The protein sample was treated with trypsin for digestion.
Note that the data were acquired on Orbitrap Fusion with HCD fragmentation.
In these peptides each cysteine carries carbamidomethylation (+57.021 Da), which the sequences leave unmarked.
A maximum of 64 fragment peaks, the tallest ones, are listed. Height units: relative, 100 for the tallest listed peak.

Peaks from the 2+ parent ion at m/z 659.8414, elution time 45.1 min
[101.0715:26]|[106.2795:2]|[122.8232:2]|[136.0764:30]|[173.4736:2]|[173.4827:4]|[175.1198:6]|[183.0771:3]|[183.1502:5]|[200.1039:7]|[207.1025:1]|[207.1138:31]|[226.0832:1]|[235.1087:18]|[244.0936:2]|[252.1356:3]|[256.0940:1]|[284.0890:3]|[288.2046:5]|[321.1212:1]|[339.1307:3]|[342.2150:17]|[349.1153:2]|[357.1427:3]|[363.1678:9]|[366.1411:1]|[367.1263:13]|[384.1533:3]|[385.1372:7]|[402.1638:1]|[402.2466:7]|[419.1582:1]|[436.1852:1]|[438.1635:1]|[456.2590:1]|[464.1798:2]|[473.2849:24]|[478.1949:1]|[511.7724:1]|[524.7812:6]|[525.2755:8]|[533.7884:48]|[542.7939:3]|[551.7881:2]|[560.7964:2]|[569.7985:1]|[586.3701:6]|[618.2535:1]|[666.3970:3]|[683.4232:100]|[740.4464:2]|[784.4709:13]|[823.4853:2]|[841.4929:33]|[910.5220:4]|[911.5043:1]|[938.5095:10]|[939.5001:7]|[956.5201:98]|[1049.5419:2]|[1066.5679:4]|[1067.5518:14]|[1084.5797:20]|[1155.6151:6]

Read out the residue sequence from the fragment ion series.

The precursor sits at m/z 659.8414 with charge 2+, so the neutral mass is 1317.668 Da.

y ladder, starting at 19.018 for water plus a proton, read from the C-terminus:
y1 175.1198: +156.1020 = R
y2 288.2046: +113.0848 = L/I
y3 402.2466: +114.0420 = N
y4 473.2849: +71.0383 = A
y5 586.3701: +113.0852 = L/I
y6 683.4232: +97.0531 = P
y7 784.4709: +101.0477 = T
y8 841.4929: +57.0220 = G
y9 956.5201: +115.0272 = tentatively D
y10 1084.5797: +128.0596 = Q
y11 1155.6151: +71.0354 = A
Spacing between the final y ion and MH+: 163.06 = Y

b ladder as read from the N-terminus, with a proton (1.007) as the base:
b2 235.1087: +234.1014 = a gap consistent with A + Y, or F + S, or H + P
b3 363.1678: +128.0591 = Q
b4 478.1949: +115.0271 = tentatively D

That gives YAQ{115.0271}GTPLANLR; these steps do not settle the rest. L stands for leucine or isoleucine, which have the same mass.

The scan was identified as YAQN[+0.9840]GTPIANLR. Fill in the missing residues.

115.0271: N[+0.9840], 115.027 by calculation
Peptide mass: 1317.668 Da (calculated).

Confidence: 0.99
Explained peaks: y1 175.1198, y2 288.2046, y3 402.2466, y4 473.2849, y5 586.3701, y6 683.4232, y6++ 342.2150, y7 784.4709, y8 841.4929, y9 956.5201, y10 1084.5797, y10++ 542.7939, y11 1155.6151, b2 235.1087, b3 363.1678, b4 478.1949, y4-NH3 456.2590, y6-NH3 666.3970, y8-H2O 823.4853, y9-H2O 938.5095, y9-NH3 939.5001, y10-H2O 1066.5679, y10-NH3 1067.5518, y10-H2O++ 533.7884, y11-NH3++ 569.7985, b6-H2O 618.2535, a2 207.1138, internal AQ 200.1039, internal QN[+0.9840] 244.0936, internal QN[+0.9840]GT 402.1638, immonium Q 101.0715, immonium Y 136.0764